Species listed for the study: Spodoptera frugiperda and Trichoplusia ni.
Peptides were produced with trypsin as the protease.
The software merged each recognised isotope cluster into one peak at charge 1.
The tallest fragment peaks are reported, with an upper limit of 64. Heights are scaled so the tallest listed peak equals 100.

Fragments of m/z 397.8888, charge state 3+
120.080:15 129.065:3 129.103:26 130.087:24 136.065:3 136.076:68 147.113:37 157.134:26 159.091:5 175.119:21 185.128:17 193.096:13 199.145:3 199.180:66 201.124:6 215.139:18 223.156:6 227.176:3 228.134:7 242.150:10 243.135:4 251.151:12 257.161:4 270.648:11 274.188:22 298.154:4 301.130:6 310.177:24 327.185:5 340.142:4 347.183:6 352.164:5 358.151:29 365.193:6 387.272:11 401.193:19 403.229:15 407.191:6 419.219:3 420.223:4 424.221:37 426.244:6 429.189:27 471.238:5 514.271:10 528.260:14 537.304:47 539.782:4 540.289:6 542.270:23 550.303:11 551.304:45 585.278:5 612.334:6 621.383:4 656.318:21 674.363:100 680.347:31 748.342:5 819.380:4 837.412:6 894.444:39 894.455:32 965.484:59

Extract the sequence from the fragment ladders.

Since the precursor at m/z 397.8888 has charge 3+, its neutral mass is 1190.645 Da.

y ladder (C-terminus first), start = water + proton (19.018):
y1 147.113: +128.095 = K
y2 310.177: +163.064 = Y
y3 424.221: +114.044 = N
y4 537.304: +113.083 = L/I
y5 674.363: +137.059 = H
y7 894.444: +220.081 = possibly G + Y
y8 965.484: +71.040 = A
Delta mass, final y ion to intact peptide (MH+): 226.17 = a mass that would fit L/I + L/I

These steps get as far as <gap 226.17>A<gap 220.081>HLNYK, leaving the gaps open. L is written for L/I.

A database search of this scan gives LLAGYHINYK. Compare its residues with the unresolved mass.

LL accounts for the 226.17 gap (calc. 226.168).
GY accounts for the 220.081 gap (calc. 220.085).
Calculated mass 1190.645 Da; observed 1190.645 Da.

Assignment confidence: very high, 99%
Explained peaks:
129.07	internal AG
129.10	y_1-18
130.09	y_1-17
136.08	immonium Y
147.11	y_1
157.13	internal LA-28
185.13	internal LA
199.18	a_2
223.16	internal HI-28
227.18	b_2
228.13	internal IN
242.15	internal LAG
251.15	internal HI
301.13	internal YH
310.18	y_2
358.15	internal GYH
365.19	internal HIN
407.19	y_3-17
419.22	y_6^2
424.22	y_3
429.19	internal AGYH
471.24	internal GYHI
514.27	b_9-18^2
528.26	internal YHIN
537.30	y_4
539.78	y_9^2
674.36	y_5
894.44	y_7
965.48	y_8